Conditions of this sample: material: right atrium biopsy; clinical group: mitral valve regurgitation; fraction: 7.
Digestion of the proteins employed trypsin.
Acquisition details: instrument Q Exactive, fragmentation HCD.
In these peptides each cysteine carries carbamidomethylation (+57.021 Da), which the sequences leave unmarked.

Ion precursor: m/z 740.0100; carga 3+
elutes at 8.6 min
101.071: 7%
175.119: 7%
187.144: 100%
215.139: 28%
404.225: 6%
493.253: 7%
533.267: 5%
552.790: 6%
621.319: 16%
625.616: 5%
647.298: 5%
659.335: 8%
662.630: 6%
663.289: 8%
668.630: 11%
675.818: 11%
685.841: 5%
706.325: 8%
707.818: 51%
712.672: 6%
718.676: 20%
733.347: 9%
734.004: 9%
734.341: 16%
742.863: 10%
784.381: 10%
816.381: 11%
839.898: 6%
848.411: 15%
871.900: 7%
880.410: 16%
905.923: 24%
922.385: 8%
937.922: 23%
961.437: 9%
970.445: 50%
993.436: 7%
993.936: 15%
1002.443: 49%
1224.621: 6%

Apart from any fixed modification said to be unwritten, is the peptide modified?
Yes. Modification(s): oxidation on M6.

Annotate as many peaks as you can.
imm(Q): 101.071
y1: 175.119
a2: 187.144
b2: 215.139
y3: 404.225
y4: 533.267
y9 2+: 552.790
y10 2+: 621.319
y15 3+: 625.616
y16 3+: 668.630
y11 2+: 685.841
y17 3+: 706.325
p-CH4SO 3+: 718.676
y6: 733.347
p-H2O 3+: 734.004
p-H2O 3+ isotope: 734.341
y12 2+: 742.863
y13-CH4SO 2+: 784.381
y13 2+: 816.381
y14-CH4SO 2+: 848.411
y14-NH3 2+: 871.900
y14 2+: 880.410
y15-CH4SO 2+: 905.923
y15 2+: 937.922
y16-CH4SO 2+: 970.445
y16-H2O 2+: 993.436
y16-NH3 2+: 993.936
y16 2+: 1002.443

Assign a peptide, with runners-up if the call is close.
TLEDQM[Oxidation]NEHRSKAEETQR, 99%